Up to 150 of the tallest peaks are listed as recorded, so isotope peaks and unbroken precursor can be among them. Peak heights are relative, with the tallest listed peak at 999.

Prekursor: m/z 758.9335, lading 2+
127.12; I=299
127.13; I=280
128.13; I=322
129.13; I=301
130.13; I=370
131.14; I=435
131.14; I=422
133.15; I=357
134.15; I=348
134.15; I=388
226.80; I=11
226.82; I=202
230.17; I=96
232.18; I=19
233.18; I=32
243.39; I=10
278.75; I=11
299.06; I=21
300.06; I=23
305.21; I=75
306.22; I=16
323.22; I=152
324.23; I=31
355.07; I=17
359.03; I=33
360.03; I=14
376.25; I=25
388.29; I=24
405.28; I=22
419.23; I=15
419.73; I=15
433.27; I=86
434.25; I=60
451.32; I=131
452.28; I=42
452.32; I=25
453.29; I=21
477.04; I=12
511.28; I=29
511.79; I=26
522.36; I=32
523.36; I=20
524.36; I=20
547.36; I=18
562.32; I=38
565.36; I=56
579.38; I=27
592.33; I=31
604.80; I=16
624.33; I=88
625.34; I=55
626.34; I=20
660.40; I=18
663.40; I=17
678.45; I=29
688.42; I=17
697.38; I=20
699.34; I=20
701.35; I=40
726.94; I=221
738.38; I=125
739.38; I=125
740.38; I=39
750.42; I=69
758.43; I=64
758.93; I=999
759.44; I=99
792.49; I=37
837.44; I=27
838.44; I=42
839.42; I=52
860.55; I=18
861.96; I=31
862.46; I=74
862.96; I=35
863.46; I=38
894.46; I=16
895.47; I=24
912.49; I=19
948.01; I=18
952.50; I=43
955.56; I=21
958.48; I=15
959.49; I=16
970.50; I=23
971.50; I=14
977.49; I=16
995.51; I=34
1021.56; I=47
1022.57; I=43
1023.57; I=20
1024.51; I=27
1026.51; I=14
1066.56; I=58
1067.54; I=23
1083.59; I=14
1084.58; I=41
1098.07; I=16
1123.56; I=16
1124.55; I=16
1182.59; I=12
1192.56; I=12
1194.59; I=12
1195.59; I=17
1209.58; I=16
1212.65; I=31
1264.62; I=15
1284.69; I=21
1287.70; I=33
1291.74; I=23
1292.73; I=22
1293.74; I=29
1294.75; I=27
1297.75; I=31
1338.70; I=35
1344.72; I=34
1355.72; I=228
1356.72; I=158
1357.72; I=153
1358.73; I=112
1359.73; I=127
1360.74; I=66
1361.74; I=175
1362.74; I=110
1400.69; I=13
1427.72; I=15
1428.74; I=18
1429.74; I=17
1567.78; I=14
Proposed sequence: [TMTpro]-EQYNLNK[TMTpro] (prob. 99%)
Precursor error: -1.2 ppm
Cleavages seen: 6 of 6
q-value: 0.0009
Measured neutral mass: 1515.852 Da
Order not fixed by the main ion series: none
Fragment assignments: y_1 (451.32) | y_2 (565.36) | y_3 (678.45) | y_4 (792.49) | y_5 (955.56) | b_1 (434.25) | b_2 (562.32) | b_4 (839.42) | b_5 (952.50) | b_6 (1066.56) | a_3 (697.38) | p-NH3 2+ (750.42) | p 2+ (758.93) | whole tag (305.21) | tag reporter (127.12) | tag reporter (127.13) | tag reporter (128.13) | tag reporter (129.13) | tag reporter (130.13) | tag reporter (131.14) | tag reporter (131.14) | tag reporter (133.15) | tag reporter (134.15) | tag reporter (134.15) | whole tag isotope (306.22) | y_1 isotope (452.32) | p 2+ isotope (759.44)

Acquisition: Protease for the digest: trypsin. The instrument in this experiment was Orbitrap Fusion Lumos.